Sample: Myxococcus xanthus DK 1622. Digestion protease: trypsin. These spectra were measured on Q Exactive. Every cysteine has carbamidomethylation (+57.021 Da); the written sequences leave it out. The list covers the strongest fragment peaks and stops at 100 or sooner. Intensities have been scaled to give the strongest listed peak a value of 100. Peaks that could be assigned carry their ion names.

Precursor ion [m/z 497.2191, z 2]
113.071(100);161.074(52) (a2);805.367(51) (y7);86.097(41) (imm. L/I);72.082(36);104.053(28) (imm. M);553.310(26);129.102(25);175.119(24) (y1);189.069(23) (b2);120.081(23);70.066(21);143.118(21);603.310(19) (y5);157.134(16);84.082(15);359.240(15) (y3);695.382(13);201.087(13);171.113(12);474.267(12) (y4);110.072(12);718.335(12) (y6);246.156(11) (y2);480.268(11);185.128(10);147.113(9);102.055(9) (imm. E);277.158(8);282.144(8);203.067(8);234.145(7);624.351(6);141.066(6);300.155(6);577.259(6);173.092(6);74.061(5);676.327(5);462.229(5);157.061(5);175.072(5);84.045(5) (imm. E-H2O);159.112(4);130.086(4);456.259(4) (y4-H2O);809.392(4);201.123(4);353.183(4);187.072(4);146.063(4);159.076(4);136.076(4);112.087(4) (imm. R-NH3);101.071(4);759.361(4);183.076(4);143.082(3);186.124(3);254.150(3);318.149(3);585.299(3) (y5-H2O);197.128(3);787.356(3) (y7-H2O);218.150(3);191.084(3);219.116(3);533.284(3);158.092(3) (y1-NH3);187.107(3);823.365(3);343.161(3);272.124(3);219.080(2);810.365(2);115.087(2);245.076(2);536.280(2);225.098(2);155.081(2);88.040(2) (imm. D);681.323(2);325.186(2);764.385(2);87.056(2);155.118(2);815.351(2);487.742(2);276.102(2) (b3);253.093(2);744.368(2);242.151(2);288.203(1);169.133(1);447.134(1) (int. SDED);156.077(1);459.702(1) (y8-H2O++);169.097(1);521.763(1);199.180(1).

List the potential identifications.
GMSDEDLAR 99%
Probable second peptide in the scan: EAVAAPPSPR, charge 2, m/z 497.77; its peaks: b2 (201.087), b3 (300.155), y5 (553.310), y6 (624.351), y7 (695.382)